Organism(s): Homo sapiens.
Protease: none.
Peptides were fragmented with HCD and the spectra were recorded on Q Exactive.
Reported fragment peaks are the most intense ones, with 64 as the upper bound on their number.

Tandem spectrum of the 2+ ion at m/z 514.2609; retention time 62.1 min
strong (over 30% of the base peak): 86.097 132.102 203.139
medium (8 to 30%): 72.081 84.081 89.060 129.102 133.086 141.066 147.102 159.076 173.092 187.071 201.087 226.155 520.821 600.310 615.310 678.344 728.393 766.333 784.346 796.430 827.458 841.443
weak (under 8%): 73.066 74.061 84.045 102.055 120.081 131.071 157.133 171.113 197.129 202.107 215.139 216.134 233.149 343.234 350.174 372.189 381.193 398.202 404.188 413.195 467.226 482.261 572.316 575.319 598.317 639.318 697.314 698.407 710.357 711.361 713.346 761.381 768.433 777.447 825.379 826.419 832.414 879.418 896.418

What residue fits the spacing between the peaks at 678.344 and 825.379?
A residue mass of 147.035, that of methionine (M) with oxidation, matches the observed gap of 147.035.

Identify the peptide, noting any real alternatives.
GESKYLM[Oxidation]AL (prob. 99%)

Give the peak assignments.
[(84.045, "immonium E-H2O"), (84.081, "immonium K-NH3"), (86.097, "immonium L/I"), (102.055, "immonium E"), (132.102, "y1"), (159.076, "a2"), (187.071, "b2"), (203.139, "y2"), (216.134, "int SK"), (350.174, "y3"), (404.188, "b7-H2O^2"), (413.195, "b7^2"), (482.261, "precursor-CH4SO^2"), (678.344, "b6"), (761.381, "b7-CH4SO"), (777.447, "y7-CH4SO"), (825.379, "b7"), (832.414, "b8-CH4SO"), (841.443, "y7"), (896.418, "b8")]

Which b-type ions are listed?
b2, b6, b7 and b8.